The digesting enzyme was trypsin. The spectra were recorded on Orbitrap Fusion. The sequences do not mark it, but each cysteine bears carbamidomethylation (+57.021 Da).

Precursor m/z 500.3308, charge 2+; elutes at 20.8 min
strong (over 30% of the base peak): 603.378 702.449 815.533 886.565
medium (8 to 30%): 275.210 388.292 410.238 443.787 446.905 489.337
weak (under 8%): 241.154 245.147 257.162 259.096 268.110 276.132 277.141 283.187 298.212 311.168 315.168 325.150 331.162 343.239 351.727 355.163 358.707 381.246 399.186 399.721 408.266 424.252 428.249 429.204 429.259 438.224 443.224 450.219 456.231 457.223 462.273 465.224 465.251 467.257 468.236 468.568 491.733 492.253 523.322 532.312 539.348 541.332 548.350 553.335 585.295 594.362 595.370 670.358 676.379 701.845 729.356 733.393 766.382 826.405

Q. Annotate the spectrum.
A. 275.210 [y2]; 298.212 [b3]; 351.727 [y6(2+)]; 388.292 [y3]; 408.266 [y7(2+)]; 428.249 [internal LVNT]; 443.787 [y8(2+)]; 489.337 [y4]; 594.362 [b6-H2O]; 603.378 [y5]; 702.449 [y6]; 815.533 [y7]; 886.565 [y8]

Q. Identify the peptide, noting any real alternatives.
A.
#1 IALVNTLKK 99%

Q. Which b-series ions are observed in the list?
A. b3.